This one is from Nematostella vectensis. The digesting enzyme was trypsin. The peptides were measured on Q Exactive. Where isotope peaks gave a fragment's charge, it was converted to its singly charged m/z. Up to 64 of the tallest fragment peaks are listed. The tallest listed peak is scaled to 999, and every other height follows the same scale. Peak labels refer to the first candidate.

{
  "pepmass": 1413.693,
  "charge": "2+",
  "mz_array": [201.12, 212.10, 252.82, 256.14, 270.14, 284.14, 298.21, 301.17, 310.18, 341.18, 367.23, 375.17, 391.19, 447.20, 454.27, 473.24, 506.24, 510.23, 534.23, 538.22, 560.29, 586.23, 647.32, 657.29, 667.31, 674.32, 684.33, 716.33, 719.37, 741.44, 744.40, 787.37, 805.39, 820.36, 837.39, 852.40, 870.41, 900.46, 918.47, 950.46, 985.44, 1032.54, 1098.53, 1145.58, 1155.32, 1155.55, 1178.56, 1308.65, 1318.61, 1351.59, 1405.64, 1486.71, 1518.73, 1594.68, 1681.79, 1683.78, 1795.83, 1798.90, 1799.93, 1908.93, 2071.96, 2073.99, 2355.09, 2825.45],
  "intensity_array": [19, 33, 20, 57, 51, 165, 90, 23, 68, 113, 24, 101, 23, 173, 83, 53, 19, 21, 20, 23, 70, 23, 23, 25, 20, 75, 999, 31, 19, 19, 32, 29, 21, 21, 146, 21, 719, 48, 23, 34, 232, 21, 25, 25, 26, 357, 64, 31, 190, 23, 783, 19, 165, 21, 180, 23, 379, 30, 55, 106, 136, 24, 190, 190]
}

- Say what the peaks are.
  - 310.18: y2 +YK
- 473.24: y3 +Y
- 684.33: y5 +PN
- 870.41: y6 +W
- 985.44: y7 +D
- 1098.53: y8 +I
- 1155.55: y9 +G
- 1318.61: y10 +Y
- 1405.64: y11 +S
- 1518.73: y12 +I
- 1681.79: y13 +Y
- 1795.83: y14 +N
- 1908.93: y15 +L
- 2071.96: y16 +Y
- 2355.09: y18 +PW
- 298.21: b3 +AIL
- 918.47: b8
- 1145.58: b10 +LN
- 1308.65: b11 +Y
- 667.31: y5-NH3
- 367.23: b4-H2O
- 454.27: b5-H2O
- 900.46: b8-H2O
- 201.12: internal LS
- 212.10: internal PN
- 256.14: internal PW-CO
- 284.14: internal PW
- 375.17: internal PNY
- 391.19: internal YLN
- 447.20: internal PWY
- 560.29: internal PWYL
- 837.39: internal PWYLNY

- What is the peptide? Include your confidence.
    AILSSPWYLNYISYGIDWPNYYK - almost certain